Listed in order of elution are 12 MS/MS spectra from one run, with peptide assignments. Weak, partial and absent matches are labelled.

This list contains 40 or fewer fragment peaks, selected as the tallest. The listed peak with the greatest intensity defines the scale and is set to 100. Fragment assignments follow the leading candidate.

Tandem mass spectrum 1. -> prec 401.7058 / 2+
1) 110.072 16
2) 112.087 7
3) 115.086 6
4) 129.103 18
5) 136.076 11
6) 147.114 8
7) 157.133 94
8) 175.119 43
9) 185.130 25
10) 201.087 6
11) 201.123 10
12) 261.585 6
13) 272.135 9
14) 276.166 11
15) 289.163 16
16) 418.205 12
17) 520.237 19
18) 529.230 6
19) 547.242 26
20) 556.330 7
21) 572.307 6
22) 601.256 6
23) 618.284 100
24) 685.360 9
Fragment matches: R-NH3 immonium at 112.087; a2 at 157.133; y1 at 175.119; b2 at 185.130; internal-AE at 201.087; y2-NH3 at 272.135; y2 at 289.163; y3 at 418.205; y4-H2O at 529.230; y4 at 547.242; y5-NH3 at 601.256; y5 at 618.284
Peptide call: ALAEENR [near certain]
Chemical formula: C32H55N11O13
Share of listed intensity explained: 73%
Backbone bonds with an ion: 5 of 6

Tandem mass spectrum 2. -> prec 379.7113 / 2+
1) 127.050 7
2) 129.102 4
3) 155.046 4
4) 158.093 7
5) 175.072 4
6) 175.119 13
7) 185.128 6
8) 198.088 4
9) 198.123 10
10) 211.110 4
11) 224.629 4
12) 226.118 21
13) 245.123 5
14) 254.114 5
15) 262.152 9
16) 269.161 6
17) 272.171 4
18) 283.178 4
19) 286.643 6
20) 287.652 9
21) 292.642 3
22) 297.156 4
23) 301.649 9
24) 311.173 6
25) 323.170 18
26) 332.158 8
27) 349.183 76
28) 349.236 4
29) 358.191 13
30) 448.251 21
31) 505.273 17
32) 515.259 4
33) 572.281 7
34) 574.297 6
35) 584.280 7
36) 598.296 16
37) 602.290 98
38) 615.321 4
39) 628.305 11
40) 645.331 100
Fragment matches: internal-S[-18.0106]G at 127.050; y1-NH3 at 158.093; internal-SS at 175.072; y1 at 175.119; b2 at 185.128; internal-AS[-18.0106]G at 198.088; y4(2+) at 224.629; internal-S[-18.0106]GV at 226.118; y2-NH3 at 245.123; y2 at 262.152; a4 at 283.178; y6(2+) at 287.652; internal-AS[-18.0106]GV at 297.156; b4 at 311.173; y7(2+) at 323.170; y3-NH3 at 332.158; y3 at 349.183; y4 at 448.251; y5 at 505.273; y6 at 574.297; y7-NH3 at 628.305; y7 at 645.331
Peptide call: LAS[-18.0106]GVSSR [very likely]
Chemical formula: C31H55N11O11
Share of listed intensity explained: 63%
Backbone bonds with an ion: 7 of 7

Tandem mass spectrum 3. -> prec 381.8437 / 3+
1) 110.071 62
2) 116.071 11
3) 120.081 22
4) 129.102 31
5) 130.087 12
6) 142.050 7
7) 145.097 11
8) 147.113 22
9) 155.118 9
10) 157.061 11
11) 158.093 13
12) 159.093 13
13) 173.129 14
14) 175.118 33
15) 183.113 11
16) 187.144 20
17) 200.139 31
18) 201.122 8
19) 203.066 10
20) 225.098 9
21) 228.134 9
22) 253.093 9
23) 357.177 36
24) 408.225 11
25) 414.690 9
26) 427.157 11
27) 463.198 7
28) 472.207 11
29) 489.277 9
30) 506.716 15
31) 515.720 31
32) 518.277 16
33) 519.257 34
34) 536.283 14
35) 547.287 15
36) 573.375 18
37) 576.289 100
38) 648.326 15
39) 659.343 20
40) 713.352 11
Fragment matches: H immonium at 110.071; y1-NH3 at 158.093; W immonium at 159.093; a2 at 173.129; y1 at 175.118; b2-H2O at 183.113; b2 at 201.122; internal-SD at 203.066; internal-DH-CO at 225.098; internal-DH at 253.093; y6(2+) at 357.177; y7(2+) at 414.690; y8-H2O(2+) at 463.198; y8(2+) at 472.207; y9-H2O(2+) at 506.716; y9(2+) at 515.720; y5 at 576.289; y6 at 713.352
Peptide call: LSDDHGASWR [near certain]
Chemical formula: C48H70N16O17
Share of listed intensity explained: 53%
Backbone bonds with an ion: 6 of 9

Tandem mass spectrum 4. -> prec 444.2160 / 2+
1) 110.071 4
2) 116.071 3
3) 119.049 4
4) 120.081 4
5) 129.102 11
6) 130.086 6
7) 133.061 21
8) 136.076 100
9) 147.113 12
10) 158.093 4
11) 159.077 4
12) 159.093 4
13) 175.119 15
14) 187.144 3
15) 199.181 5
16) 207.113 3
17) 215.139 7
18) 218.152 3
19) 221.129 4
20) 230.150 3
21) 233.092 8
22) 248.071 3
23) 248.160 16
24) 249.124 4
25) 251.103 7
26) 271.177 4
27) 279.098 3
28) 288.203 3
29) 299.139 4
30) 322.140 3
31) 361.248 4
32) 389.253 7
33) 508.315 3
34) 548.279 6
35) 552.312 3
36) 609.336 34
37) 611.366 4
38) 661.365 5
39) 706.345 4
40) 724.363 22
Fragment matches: Y immonium at 136.076; y1-NH3 at 158.093; y1 at 175.119; internal-TL-CO at 187.144; internal-TL at 215.139; a2 at 251.103; y2-NH3 at 271.177; b2 at 279.098; y2 at 288.203; internal-GYT at 322.140; y3 at 389.253; y4 at 552.312; y5 at 609.336; y6 at 724.363
Peptide call: YDGYTLR [near certain]
Chemical formula: C40H58N10O13
Share of listed intensity explained: 59%
Backbone bonds with an ion: 6 of 6

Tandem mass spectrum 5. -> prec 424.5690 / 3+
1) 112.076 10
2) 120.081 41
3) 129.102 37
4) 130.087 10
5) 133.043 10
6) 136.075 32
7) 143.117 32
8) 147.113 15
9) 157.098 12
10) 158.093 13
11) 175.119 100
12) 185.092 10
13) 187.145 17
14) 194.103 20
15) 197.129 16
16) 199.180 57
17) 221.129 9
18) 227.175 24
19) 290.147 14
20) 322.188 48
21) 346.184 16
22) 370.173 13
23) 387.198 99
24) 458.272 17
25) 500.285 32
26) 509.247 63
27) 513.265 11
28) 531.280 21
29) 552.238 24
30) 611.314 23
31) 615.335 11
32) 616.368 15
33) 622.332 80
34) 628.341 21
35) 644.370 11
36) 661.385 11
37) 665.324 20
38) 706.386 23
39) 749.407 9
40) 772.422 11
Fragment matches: y1-NH3 at 158.093; y1 at 175.119; y3(2+) at 194.103; y2 at 290.147; y3-NH3 at 370.173; y3 at 387.198; y4 at 500.285; b5-H2O at 513.265; b5 at 531.280; y5-NH3 at 611.314; a6 at 616.368; y5 at 628.341; b6 at 644.370; b7 at 772.422
Peptide call: KIN[+0.9840]SSLQLPDR [very likely]
Chemical formula: C54H94N16O19
Share of listed intensity explained: 38%
Backbone bonds with an ion: 6 of 10

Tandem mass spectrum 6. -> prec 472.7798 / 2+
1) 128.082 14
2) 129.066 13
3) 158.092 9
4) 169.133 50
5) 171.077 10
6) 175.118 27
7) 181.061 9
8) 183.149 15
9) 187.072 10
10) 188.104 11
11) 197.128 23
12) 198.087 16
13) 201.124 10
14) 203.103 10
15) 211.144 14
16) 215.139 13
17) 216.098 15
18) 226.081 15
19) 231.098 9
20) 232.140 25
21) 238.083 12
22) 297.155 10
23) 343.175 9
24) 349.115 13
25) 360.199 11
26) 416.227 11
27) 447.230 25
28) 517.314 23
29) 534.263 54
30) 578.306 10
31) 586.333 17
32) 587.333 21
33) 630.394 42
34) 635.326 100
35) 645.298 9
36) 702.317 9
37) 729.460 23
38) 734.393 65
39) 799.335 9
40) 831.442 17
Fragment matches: y1-NH3 at 158.092; y1 at 175.118; a2 at 188.104; b2-H2O at 198.087; b2 at 216.098; b3-H2O at 297.155; y5 at 517.314; y6 at 630.394; y7 at 729.460
Peptide call: NTVIAALSR [near certain]
Chemical formula: C40H73N13O13
Share of listed intensity explained: 22%
Backbone bonds with an ion: 4 of 8

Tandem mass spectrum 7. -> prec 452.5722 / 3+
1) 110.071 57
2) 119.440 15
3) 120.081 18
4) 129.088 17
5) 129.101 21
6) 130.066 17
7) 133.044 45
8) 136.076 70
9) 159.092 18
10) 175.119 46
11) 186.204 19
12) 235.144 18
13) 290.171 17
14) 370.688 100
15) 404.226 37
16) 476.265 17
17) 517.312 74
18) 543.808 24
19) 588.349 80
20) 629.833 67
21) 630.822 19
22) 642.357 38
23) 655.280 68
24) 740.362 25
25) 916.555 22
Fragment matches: y1 at 175.119; y3 at 404.226; y4 at 517.312; y9(2+) at 543.808; y5 at 588.349; y11(2+) at 629.833; b6 at 655.280
Peptide call: PGDRDNLAIQTR [near certain]
Chemical formula: C55H94N20O20
Share of listed intensity explained: 42%
Backbone bonds with an ion: 7 of 11

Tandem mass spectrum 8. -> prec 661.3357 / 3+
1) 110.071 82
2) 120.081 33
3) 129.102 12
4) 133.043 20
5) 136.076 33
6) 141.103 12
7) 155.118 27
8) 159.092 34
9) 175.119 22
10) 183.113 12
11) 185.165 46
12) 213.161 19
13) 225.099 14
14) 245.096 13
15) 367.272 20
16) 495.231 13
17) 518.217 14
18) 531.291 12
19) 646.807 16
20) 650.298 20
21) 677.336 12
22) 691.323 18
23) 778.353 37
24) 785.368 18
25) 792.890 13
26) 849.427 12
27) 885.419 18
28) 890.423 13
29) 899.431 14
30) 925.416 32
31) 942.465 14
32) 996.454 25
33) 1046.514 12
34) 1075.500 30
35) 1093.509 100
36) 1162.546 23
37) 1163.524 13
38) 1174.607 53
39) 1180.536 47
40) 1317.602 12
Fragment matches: none
Peptide call: no peptide assigned

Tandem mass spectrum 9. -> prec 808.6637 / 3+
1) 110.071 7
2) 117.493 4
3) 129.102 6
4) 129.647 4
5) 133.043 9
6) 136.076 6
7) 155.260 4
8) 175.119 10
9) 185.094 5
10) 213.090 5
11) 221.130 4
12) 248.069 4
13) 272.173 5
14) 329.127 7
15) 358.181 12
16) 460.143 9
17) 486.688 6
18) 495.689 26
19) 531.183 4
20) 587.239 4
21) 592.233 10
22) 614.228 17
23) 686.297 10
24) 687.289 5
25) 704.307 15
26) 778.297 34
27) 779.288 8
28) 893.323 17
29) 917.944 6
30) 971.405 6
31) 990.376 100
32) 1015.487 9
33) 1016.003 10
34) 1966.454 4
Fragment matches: C(cam) immonium at 133.043; y1 at 175.119; internal-SC[+57.0215] at 248.069; y2 at 272.173; b3-H2O at 329.127; internal-PIM[+15.9949] at 358.181; y8-H2O(2+) at 486.688; y8(2+) at 495.689; internal-PC[+57.0215]SN[+0.9840]A at 531.183; y10-NH3(2+) at 587.239; y4 at 592.233; b6-H2O at 686.297; b6 at 704.307; y6 at 778.297; y7 at 893.323; y8 at 990.376
Peptide call: VSC[+57.0215]PIM[+15.9949]PC[+57.0215]SN[+0.9840]ATVPDGEC[+57.0215]C[+57.0215]PR [very likely]
Chemical formula: C95H154N28O36S5
Share of listed intensity explained: 70%
Backbone bonds with an ion: 7 of 20

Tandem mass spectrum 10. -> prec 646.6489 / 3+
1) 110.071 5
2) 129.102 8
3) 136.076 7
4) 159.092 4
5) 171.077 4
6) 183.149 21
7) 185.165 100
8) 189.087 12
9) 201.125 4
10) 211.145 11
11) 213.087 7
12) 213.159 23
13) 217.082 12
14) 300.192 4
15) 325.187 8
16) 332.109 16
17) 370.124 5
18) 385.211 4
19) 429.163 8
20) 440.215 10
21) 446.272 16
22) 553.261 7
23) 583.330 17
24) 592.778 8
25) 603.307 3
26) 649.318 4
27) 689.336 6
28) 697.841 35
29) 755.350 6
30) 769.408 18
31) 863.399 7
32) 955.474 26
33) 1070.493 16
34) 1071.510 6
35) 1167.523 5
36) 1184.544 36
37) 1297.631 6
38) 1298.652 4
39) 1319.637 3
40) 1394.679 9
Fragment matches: H immonium at 110.071; W immonium at 159.092; internal-PI-CO at 183.149; a2 at 185.165; internal-SE-CO at 189.087; internal-VT at 201.125; internal-PI at 211.145; internal-DP at 213.087; b2 at 213.159; internal-SE at 217.082; b3 at 300.192; internal-PIN at 325.187; internal-SED at 332.109; y6(2+) at 385.211; internal-SEDP at 429.163; internal-DPIN at 440.215; y4 at 446.272; y5 at 583.330; y10(2+) at 592.778; y11(2+) at 649.318; y12-NH3(2+) at 689.336; y12(2+) at 697.841; y13(2+) at 755.350; y6 at 769.408; y15(2+) at 863.399; y8 at 955.474; y9 at 1070.493; y10-NH3 at 1167.523; y10 at 1184.544; y11 at 1297.631; y12 at 1394.679
Peptide call: LVSEDPINDGEWHRVTA [near certain]
Chemical formula: C84H128N24O29
Share of listed intensity explained: 91%
Backbone bonds with an ion: 11 of 16

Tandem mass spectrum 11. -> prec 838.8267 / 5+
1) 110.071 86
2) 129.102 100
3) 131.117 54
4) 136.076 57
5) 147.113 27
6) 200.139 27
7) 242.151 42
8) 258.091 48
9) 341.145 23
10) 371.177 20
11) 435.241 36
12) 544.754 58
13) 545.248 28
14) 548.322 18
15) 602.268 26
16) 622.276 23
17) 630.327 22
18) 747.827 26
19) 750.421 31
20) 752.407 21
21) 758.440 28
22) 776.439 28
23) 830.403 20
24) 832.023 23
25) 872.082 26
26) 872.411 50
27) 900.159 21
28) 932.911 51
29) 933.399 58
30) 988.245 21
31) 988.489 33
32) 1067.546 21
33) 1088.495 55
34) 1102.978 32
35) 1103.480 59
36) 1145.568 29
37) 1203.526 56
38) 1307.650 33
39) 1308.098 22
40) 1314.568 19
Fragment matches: H immonium at 110.071; y1-H2O at 129.102; Y immonium at 136.076; y1 at 147.113; internal-AK at 200.139; b2 at 242.151; internal-PC[+57.0215] at 258.091; internal-PGAD at 341.145; internal-PC[+57.0215]L at 371.177; y3 at 435.241; y9(2+) at 544.754; y4 at 548.322; y10(2+) at 602.268; y15(3+) at 622.276; b6 at 630.327; y12(2+) at 747.827; y23(3+) at 872.082; y23(3+) 13C at 872.411; y15(2+) at 932.911; y9 at 1088.495; y19(2+) at 1102.978; y19(2+) 13C at 1103.480; y10 at 1203.526; y11-NH3 at 1314.568
Peptide call: LQGSMLKPSSLVVVHPLAKPGADPC[+57.0215]LYQN[+0.9840]GGC[+57.0215]EHIC[+57.0215]KK [very likely]
Chemical formula: C182H297N51O54S4
Share of listed intensity explained: 68%
Backbone bonds with an ion: 11 of 37

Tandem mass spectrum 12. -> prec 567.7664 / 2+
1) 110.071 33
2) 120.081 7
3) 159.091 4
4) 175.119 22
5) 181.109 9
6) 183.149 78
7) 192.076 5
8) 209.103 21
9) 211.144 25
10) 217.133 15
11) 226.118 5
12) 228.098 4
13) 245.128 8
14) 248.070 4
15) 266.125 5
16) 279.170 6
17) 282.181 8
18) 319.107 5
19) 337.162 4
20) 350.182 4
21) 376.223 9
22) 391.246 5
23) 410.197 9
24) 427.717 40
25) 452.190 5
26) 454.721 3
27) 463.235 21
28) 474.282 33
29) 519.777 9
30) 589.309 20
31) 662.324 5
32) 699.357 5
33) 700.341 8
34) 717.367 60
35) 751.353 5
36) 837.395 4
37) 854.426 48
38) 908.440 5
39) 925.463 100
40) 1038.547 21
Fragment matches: F immonium at 120.081; b2 at 248.070; y2 at 279.170; b3 at 319.107; y3 at 376.223
Peptide call: SC[+57.0215]AASGPQPFL [toss-up]

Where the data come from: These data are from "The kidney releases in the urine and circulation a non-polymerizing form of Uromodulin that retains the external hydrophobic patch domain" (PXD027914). Material from Homo sapiens was analysed. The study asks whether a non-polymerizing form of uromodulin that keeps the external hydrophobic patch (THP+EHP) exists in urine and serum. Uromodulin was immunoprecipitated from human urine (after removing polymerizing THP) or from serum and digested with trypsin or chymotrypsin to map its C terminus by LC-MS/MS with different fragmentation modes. The sample: material: urine; method: Orbitrap Exploris 480, FAIMS 3 compensation voltages, 180 min gradient. Digestion was done with trypsin. Which fragmentation method? HCD.